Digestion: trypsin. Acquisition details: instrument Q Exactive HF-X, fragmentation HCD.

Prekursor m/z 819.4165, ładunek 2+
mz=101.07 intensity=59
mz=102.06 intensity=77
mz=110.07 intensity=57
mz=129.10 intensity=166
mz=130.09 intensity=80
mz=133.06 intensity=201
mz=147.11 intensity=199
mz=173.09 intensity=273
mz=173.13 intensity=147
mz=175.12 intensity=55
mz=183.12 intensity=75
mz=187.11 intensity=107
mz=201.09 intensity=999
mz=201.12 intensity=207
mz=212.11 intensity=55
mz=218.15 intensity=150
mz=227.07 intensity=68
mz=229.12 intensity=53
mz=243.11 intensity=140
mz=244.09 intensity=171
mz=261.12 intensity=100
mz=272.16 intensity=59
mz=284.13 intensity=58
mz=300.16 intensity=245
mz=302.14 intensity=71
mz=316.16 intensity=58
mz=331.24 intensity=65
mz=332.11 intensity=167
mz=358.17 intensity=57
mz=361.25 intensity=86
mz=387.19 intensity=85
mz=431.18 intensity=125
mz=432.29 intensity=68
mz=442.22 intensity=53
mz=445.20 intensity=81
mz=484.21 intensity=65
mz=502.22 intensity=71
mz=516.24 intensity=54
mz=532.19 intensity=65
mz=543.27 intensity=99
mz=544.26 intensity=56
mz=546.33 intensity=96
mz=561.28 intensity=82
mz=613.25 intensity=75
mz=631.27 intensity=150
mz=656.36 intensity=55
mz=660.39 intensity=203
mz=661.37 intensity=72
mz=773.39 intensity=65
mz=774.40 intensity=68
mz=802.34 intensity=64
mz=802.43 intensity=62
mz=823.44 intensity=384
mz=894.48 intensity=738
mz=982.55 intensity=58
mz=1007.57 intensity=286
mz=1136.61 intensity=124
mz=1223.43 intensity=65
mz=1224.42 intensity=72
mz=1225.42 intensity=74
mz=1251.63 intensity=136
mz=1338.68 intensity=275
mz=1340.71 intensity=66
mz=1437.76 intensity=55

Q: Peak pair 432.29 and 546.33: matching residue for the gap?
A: A gap of 114.04 fits asparagine (N), residue mass 114.04.

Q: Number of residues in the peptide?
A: Residues: 15.

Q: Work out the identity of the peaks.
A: y(1) +K 147.11 | y(2) +A 218.15 | y(3) +L 331.24 | y(4) +T 432.29 | y(5) +N 546.33 | y(7) +YN 823.44 | y(8) +A 894.48 | y(9) +I 1007.57 | y(10) +E 1136.61 | y(11) +D 1251.63 | y(12) +S 1338.68 | b(2) +AE 201.09 | b(3) +V 300.16 | b(4) +S 387.19 | b(5) +D 502.22 | b(6) +E 631.27 | y(1)-H2O 129.10 | y(1)-NH3 130.09 | y(2)-NH3 201.12 | b(5)-H2O 484.21 | b(6)-H2O 613.25 | a(2) 173.09 | a(3) 272.16 | internal VS 187.11 | internal EV 229.12 | internal VSD-H2O 284.13 | internal VSD 302.14 | internal EVS 316.16 | internal SDE 332.11 | internal EVSD 431.18 | internal SDEI 445.20 | imm. E 102.06

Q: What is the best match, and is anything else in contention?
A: AEVSDEIAYNNTLAK, probability 0.99

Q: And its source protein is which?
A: Nitroreductase family protein (C122C_0548, A0A9Q3XVZ4, Leuconostoc gasicomitatum), residues 70 to 84.